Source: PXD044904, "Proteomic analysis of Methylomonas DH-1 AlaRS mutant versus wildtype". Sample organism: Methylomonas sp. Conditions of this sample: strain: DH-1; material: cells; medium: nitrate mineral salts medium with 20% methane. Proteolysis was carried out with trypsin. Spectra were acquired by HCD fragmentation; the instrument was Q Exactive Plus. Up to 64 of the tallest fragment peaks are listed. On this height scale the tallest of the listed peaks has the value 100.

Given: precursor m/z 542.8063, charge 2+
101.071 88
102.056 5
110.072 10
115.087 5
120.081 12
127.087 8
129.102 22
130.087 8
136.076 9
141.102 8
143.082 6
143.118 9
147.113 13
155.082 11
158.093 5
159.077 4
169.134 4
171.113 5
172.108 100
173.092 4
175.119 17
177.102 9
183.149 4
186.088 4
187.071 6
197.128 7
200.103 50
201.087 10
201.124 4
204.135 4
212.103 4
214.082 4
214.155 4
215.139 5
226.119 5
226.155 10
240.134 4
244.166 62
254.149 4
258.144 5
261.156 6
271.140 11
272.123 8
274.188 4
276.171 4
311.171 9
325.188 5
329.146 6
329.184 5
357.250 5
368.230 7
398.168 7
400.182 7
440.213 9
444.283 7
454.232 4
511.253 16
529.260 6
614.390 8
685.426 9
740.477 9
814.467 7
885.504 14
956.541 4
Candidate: [Carbamidomethyl]-AAAEAGISIPK (85%)
Modified residues: carbamidomethylation on the N-terminus; Elemental formula: C47H81N13O16; Matched intensity: 68%; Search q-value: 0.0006
What each peak is: a2 = 172.11, a1 = 101.07, y2 = 244.17, b2 = 200.10, y1-18 = 129.10, y9 = 885.50, y1 = 147.11, b3 = 271.14, y2-18 = 226.16, internal-AE = 201.09, y7 = 685.43, internal-GI-28 = 143.12, y1-17 = 130.09, internal-AAE = 272.12, y6 = 614.39, b4 = 400.18, y4 = 444.28, y8 = 814.47, internal-AA = 143.08, internal-AEAG = 329.15, internal-GIS = 258.14, imm(E) = 102.06, y3 = 357.25, internal-GI = 171.11, internal-AA-28 = 115.09, internal-AGIS = 329.18, internal-GIS-18 = 240.13, internal-AE-28 = 173.09, y10 = 956.54, internal-IS = 201.12